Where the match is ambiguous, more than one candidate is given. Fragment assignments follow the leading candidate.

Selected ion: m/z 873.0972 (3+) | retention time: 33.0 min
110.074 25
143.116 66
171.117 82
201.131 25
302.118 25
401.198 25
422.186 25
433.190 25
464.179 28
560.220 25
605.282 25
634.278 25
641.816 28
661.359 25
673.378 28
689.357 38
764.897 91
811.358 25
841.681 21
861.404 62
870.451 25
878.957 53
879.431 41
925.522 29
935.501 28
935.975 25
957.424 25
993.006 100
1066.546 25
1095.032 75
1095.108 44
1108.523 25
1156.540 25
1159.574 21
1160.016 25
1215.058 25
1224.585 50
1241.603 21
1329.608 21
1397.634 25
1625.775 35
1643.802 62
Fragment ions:
y(8)+: 925.522
y(13)++: 764.897
y(14)+ +D: 1643.802
y(15)++ +L: 878.957
y(16)++ +L: 935.501
y(17)++ +D: 993.006
y(18)++ +F: 1066.546
y(19)++ +G: 1095.032
y(20)++ +E: 1159.574
b(2)+ +AV: 171.117
b(8)+: 861.404
y(14)-H2O+: 1625.775
y(15)-NH3++: 870.451
a(2)+: 143.116
imm H: 110.074
Call: AVEEGFDLLDPNTYQHVTEAQLK, 0.90
PTMs: none | Elemental formula: C116H177N29O40 | Error: -0.4 ppm | Share of listed intensity explained: 51% | Cleavages seen: 10 of 22 | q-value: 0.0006 | From protein: G-patch domain protein (X801_10102, A0A1S8WI62) | Species: Opisthorchis viverrini | Neutral mass: 2616.270 Da | Residues the ladder does not order: A1-V2, P11-Q15, H16-K23

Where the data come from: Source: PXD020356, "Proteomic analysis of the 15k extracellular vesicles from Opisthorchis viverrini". Derived from Opisthorchis viverrini. 15k EVs trypsin-shaved for surface peptides; sonicated to release cargo; pellet solubilised in Triton X-100/SDS for membrane proteins; SDS-PAGE in-gel digestion; Zip-Tip desalting; nanoLC C18 3-40% acetonitrile gradient; TripleTOF 6600 positive-mode IDA. Digestion protease: trypsin. MS used: TripleTOF 6600.